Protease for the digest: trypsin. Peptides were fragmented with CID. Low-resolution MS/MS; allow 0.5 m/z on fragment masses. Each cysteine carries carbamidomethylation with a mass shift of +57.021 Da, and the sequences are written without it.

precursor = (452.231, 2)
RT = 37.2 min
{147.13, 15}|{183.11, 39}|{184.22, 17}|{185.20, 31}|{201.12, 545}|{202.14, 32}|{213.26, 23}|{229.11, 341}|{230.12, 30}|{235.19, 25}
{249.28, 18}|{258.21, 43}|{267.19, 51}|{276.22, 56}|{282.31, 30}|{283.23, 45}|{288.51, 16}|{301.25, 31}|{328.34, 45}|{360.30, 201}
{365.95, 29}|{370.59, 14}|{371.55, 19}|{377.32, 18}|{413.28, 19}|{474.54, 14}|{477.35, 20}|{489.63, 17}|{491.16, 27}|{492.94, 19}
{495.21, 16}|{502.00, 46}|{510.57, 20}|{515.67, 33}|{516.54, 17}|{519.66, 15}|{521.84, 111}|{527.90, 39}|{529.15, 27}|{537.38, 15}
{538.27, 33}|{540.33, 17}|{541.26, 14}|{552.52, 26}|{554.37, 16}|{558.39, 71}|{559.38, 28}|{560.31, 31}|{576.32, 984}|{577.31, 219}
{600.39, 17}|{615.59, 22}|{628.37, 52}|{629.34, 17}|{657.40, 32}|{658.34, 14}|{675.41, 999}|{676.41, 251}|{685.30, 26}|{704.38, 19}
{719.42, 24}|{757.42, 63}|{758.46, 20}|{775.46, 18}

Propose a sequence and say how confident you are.
DLVYHEK [99%]

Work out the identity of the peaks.
y5 (675.41) | y4 (576.32) | a2 (201.12) | b2 (229.11) | y5 isotope (676.41) | y4 isotope (577.31) | y4-H2O (558.39) | b6 (757.42) | y2 (276.22) | b5 (628.37) | b3 (328.34) | y2-H2O (258.21) | y5-H2O (657.40) | b6 isotope (758.46) | b5 isotope (629.34)

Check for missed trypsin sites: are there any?
None present.

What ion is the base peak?
m/z 675.41 = y5; the last 5 residues (VYHEK), charge 1+.

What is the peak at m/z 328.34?
m/z 328.34 = b3; the first 3 residues (DLV), charge 1+.